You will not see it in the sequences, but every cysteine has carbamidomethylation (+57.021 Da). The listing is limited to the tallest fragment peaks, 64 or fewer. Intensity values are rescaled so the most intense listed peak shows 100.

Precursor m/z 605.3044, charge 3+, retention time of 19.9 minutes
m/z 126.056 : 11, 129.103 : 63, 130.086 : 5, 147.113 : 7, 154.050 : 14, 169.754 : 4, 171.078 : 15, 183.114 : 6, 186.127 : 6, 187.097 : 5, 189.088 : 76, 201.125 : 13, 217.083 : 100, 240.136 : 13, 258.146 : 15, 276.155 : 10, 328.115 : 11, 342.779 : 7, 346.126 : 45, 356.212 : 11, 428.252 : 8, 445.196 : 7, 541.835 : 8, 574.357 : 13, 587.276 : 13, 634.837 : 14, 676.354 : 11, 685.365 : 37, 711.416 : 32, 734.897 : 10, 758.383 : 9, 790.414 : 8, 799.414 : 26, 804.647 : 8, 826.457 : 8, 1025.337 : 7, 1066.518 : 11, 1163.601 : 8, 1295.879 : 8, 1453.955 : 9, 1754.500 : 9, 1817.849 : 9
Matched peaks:
129.10	y1-H2O
130.09	y1-NH3
147.11	y1
183.11	int. VT-H2O
186.13	int. GK
189.09	a2
201.13	int. VT
217.08	b2
258.15	y2-H2O
276.16	y2
328.12	b3-H2O
346.13	b3
356.21	y6(2+)
428.25	int. GIKE
445.20	b4
574.36	y5
634.84	y11(2+)
676.35	y12-H2O(2+)
685.37	y12(2+)
711.42	y6
734.90	y13(2+)
790.41	y14-H2O(2+)
799.41	y14(2+)
826.46	y7
1066.52	y9-NH3
What it could be:
1) SEEVTGKQEDHGIKEK, high
PTMs: none
Elemental formula: C75H124N22O30
Precursor error: +3.3 ppm
Residues whose order the peaks leave open: S1-E2, G6-E9, G12-K14

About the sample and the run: Origin (species): Homo sapiens. The peptides come from proteins digested with trypsin. Fragmentation type: HCD.